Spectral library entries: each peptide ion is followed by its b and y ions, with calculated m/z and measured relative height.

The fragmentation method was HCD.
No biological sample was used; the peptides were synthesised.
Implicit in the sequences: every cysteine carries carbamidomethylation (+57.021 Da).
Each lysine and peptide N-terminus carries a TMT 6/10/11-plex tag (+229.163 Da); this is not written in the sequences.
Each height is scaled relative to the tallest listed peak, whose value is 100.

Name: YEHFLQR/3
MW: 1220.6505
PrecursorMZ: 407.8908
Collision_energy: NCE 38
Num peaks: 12
175.119 43 y(1)+
303.178 24 y(2)+
330.171 26 b(3)++
350.698 6 y(5)++
393.234 49 b(1)+
403.705 3 b(4)++
416.262 57 y(3)+
522.276 100 b(2)+
524.277 3 b(6)++
563.330 44 y(4)+
659.335 15 b(3)+
700.389 3 y(5)+

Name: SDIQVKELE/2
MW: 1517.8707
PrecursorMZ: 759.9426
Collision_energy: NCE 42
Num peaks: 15
148.060 1 y(1)+
317.202 12 b(1)+
432.229 100 b(2)+
544.332 3 y(7)++
545.313 36 b(3)+
565.353 14 b(6)++
629.874 23 b(7)++
673.372 90 b(4)+
686.416 7 b(8)++
747.445 32 y(4)+
772.440 37 b(5)+
846.513 16 y(5)+
974.572 16 y(6)+
1087.656 10 y(7)+
1202.683 4 y(8)+

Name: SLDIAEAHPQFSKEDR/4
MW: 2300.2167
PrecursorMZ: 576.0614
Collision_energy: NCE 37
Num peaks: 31
175.119 15 y(1)+
290.146 8 y(2)+
317.202 2 b(1)+
412.558 5 y(8)+++
430.286 3 b(2)+
432.243 2 y(5)++
458.244 4 y(9)+++
481.923 1 y(10)+++
505.777 8 y(6)++
533.790 3 b(8)++
545.313 32 b(3)+
548.616 1 y(12)+++
569.806 8 y(7)++
618.333 100 y(8)++
658.397 19 b(4)+
671.367 2 b(14)+++
686.862 6 y(9)++
709.709 3 b(15)+++
722.381 4 y(10)++
729.434 16 b(5)+
786.902 4 y(11)++
822.421 5 y(12)++
858.477 26 b(6)+
863.478 1 y(5)+
878.963 1 y(13)++
929.514 26 b(7)+
936.476 1 y(14)++
1010.547 2 y(6)+
1066.573 1 b(8)+
1138.605 1 y(7)+
1235.658 4 y(8)+

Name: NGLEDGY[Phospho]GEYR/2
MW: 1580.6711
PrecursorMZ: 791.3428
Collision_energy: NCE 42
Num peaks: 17
175.119 81 y(1)+
338.182 100 y(2)+
344.213 40 b(1)+
401.235 51 b(2)+
467.225 5 y(3)+
514.319 34 b(3)+
524.246 10 y(4)+
643.361 23 b(4)+
758.388 56 b(5)+
815.410 34 b(6)+
824.297 80 y(6)+
939.324 11 y(7)+
1058.439 5 b(7)+
1068.367 4 y(8)+
1115.461 7 b(8)+
1238.473 8 y(10)+
1244.503 7 b(9)+

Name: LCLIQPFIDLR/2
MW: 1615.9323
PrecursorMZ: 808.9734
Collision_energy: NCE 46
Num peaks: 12
175.119 48 y(1)+
288.203 100 y(2)+
343.254 26 b(1)+
403.230 2 y(3)+
503.285 56 b(2)+
616.369 40 b(3)+
729.453 19 b(4)+
760.435 5 y(6)+
857.512 11 b(5)+
1001.578 1 y(8)+
1114.662 1 y(9)+
1274.693 1 y(10)+

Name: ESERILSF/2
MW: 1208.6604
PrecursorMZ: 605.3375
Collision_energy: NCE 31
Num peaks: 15
166.086 35 y(1)+
253.118 73 y(2)+
359.213 39 b(1)+
366.202 100 y(3)+
422.740 20 b(5)++
446.245 18 b(2)+
479.286 45 y(4)+
522.798 92 b(7)++
575.287 49 b(3)+
635.388 43 y(5)+
731.389 8 b(4)+
764.430 14 y(6)+
844.473 6 b(5)+
851.462 76 y(7)+
957.557 8 b(6)+

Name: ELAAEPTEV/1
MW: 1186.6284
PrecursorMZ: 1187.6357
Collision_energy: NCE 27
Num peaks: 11
359.213 7 b(1)+
445.229 7 y(4)+
472.297 10 b(2)+
543.334 19 b(3)+
574.272 1 y(5)+
614.371 23 b(4)+
743.414 100 b(5)+
829.430 1 y(8)+
840.466 4 b(6)+
941.514 5 b(7)+
1070.557 13 b(8)+

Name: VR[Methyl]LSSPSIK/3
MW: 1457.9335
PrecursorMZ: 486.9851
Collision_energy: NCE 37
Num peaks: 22
245.184 1 y(2)++
250.181 11 b(2)++
306.723 2 b(3)++
329.239 16 b(1)+
337.226 35 y(4)++
350.239 7 b(4)++
376.276 100 y(1)+
393.755 18 b(5)++
442.282 2 b(6)++
485.798 24 b(7)++
489.360 61 y(2)+
542.340 7 b(8)++
565.858 3 y(8)++
576.392 78 y(3)+
673.445 62 y(4)+
699.471 2 b(4)+
760.477 9 y(5)+
786.503 8 b(5)+
847.509 6 y(6)+
960.593 2 y(7)+
970.588 10 b(7)+
1083.672 5 b(8)+

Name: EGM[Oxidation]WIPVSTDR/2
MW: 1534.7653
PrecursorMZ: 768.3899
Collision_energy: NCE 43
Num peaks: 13
175.119 100 y(1)+
290.146 12 y(2)+
359.213 35 b(1)+
391.194 8 y(3)+
416.234 34 b(2)+
478.226 10 y(4)+
563.270 15 b(3)+
577.294 3 y(5)+
674.347 33 y(6)+
749.349 7 b(4)+
787.431 6 y(7)+
862.433 2 b(5)+
973.510 7 y(8)+